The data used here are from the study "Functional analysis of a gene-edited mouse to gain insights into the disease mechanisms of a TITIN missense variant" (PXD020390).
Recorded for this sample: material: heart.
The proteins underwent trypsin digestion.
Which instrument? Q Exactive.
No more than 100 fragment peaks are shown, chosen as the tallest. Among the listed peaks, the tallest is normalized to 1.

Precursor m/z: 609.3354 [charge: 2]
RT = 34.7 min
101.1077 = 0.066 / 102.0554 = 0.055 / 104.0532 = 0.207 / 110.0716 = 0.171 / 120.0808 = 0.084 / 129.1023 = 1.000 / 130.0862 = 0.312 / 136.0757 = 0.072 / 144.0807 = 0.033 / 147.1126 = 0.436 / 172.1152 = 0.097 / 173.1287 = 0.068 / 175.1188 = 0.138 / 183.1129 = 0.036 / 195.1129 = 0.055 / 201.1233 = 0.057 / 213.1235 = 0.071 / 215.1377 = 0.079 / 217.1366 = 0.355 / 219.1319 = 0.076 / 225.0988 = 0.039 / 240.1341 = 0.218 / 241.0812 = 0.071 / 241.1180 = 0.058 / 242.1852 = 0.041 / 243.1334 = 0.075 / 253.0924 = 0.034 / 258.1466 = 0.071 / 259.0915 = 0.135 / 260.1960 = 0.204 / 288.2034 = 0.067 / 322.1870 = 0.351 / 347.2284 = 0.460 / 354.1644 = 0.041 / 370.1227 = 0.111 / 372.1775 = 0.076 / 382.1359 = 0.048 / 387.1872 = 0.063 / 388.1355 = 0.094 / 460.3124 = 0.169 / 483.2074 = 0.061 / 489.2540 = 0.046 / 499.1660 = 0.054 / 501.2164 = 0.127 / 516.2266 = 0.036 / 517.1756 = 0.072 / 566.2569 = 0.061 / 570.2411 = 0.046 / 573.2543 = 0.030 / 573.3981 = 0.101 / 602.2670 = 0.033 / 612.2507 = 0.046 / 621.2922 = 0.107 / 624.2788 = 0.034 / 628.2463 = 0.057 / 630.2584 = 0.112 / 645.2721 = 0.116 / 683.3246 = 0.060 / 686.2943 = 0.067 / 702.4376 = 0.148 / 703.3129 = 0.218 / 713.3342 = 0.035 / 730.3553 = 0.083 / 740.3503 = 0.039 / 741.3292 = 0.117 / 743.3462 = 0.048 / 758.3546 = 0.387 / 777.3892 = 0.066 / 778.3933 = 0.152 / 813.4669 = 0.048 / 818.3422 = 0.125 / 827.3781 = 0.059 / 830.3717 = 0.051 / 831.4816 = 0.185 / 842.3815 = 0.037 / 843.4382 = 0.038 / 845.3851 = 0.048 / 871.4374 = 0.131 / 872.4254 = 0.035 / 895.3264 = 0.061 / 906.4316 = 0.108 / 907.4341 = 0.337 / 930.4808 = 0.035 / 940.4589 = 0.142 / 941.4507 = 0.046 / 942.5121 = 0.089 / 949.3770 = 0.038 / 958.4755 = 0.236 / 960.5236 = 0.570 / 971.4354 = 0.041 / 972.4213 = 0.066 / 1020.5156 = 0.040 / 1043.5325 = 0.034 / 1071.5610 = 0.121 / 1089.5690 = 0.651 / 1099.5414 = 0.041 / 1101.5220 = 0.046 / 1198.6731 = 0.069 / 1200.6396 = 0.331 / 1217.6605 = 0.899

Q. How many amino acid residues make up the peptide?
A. Residue count: 10.

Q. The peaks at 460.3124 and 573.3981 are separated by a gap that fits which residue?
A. The gap is 113.0857, which matches leucine or isoleucine (L/I), residue mass 113.0841.

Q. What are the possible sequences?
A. KEEEELISLK
Estimated confidence: high, 99%
Not ruled out: none

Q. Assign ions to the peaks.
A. 147.1126 y1, 260.1960 y2, 347.2284 y3, 460.3124 y4, 573.3981 y5, 702.4376 y6, 831.4816 y7, 960.5236 y8, 1089.5690 y9, 258.1466 b2, 387.1872 b3, 516.2266 b4, 645.2721 b5, 758.3546 b6, 871.4374 b7, 958.4755 b8, 1071.5610 b9, 129.1023 y1-H2O, 130.0862 y1-NH3, 242.1852 y2-H2O, 813.4669 y7-H2O, 942.5121 y8-H2O, 240.1341 b2-H2O, 241.1180 b2-NH3, 628.2463 b5-NH3, 740.3503 b6-H2O, 741.3292 b6-NH3, 940.4589 b8-H2O, 941.4507 b8-NH3, 101.1077 a1, 930.4808 a8, 1217.6605 precursor, 354.1644 int. EEL-H2O, 370.1227 int. EEE-H2O, 372.1775 int. EEL, 388.1355 int. EEE, 501.2164 int. EEEL, 517.1756 int. EEEE, 102.0554 imm. E